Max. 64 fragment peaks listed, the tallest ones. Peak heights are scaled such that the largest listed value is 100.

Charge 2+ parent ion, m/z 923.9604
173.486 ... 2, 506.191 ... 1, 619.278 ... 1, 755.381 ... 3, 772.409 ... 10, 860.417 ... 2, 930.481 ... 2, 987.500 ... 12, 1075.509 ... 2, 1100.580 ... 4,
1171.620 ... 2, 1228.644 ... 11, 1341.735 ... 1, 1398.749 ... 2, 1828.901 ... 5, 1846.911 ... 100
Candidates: {"ATM(ox)EGIGAIGGTPPAFNRA": "90%"}
Monoisotopic mass: 1845.9043 Da
Share of listed intensity explained: 96%
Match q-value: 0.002
Source protein: Non-POU domain-containing octamer-binding protein (NONO, Q15233)
Residues: 439-457
Identified fragments:
precursor: 1846.91
y10: 987.50
y13: 1228.64
y7: 772.41
y11: 1100.58
y7-NH3: 755.38
b12: 1075.51
y9: 930.48
b9: 860.42
y12: 1171.62
y15: 1398.75
b6: 619.28
y14: 1341.74
b5: 506.19

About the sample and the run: Derived from Homo sapiens. Conditions of this sample: run type: fraction series; strain: SK-N-MC expressing HLA-A*02:01; material: cells; health: Ewing sarcoma; treatment: untreated; extract: HLA class I peptides (bb7.2 immunoprecipitation); fraction: 3. Sample preparation did not include digestion with a protease. Acquired on Orbitrap Fusion.